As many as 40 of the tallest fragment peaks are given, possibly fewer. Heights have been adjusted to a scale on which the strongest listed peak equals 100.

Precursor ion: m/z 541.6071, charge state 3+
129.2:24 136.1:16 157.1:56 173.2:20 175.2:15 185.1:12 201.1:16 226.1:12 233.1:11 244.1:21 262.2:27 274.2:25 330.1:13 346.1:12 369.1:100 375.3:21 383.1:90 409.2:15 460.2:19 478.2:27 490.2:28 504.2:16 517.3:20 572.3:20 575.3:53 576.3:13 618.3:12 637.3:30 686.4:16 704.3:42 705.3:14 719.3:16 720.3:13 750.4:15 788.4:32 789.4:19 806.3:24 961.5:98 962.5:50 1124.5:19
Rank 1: ASIHYFSLEAEIDK (99%)
Mods: none
Backbone bonds with an ion: 8 of 13
Protein: Aminotransferase, class V (Tery_0185, Q119Z8)
Residues: 370-383
Species: Trichodesmium erythraeum
Peak assignments:
129.2 → y1-18
136.1 → imm. Y
244.1 → a3 or y2-18
262.2 → y2
375.3 → y3
409.2 → b4 or y7^2
460.2 → b8^2
504.2 → y4
572.3 → b5
575.3 → y5
576.3 → y5 13C
686.4 → y6-18
704.3 → y6
705.3 → y6 13C
719.3 → b6
788.4 → b7-18
789.4 → b7-18 13C
806.3 → b7

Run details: Sampled organism(s): Trichodesmium erythraeum IMS101. Conditions of this sample: strain: IMS101. Digestion of the proteins employed trypsin. Instrument used: Orbitrap Fusion. The fragment scans are low resolution (about ±0.5 m/z).